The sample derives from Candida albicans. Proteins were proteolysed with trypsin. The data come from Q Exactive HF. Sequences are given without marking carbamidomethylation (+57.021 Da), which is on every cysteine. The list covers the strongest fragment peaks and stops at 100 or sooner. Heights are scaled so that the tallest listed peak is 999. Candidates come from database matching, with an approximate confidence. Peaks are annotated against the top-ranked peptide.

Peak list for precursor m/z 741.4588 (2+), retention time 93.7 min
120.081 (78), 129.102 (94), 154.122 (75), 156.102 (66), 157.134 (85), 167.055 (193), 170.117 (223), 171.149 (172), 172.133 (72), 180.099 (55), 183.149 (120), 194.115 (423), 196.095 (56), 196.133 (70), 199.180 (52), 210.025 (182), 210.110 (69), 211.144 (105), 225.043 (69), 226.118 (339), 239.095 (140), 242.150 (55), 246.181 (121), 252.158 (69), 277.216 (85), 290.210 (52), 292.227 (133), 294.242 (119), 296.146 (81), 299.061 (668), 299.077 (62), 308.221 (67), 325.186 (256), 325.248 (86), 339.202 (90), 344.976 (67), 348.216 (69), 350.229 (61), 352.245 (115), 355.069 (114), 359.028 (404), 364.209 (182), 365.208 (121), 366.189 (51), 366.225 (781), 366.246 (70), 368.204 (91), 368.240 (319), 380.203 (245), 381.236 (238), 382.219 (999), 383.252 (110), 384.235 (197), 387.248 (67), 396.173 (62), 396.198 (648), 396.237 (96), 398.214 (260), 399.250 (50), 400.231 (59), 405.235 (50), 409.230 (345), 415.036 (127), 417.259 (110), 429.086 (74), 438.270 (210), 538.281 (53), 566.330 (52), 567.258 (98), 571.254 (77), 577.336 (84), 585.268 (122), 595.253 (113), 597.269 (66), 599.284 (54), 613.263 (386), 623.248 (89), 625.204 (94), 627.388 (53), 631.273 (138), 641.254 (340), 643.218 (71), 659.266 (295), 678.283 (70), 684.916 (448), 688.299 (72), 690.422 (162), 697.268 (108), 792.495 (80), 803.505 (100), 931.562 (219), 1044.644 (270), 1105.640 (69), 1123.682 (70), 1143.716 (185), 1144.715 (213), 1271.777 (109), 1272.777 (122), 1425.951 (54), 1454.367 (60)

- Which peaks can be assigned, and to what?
  129.102 -> y1-H2O; 183.149 -> a2; 211.144 -> b2; 246.181 -> y2; 339.202 -> b3; 438.270 -> b4; 577.336 -> y5; 627.388 -> y11-H2O^2+; 684.916 -> y12^2+; 690.422 -> y6; 792.495 -> b7; 803.505 -> y7; 931.562 -> y8; 1044.644 -> y9; 1105.640 -> b10-H2O; 1143.716 -> y10; 1144.715 -> y10 isotope; 1271.777 -> y11; 1272.777 -> y11 isotope

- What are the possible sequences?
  {"IPQVIQIIMSIVK": "99%"}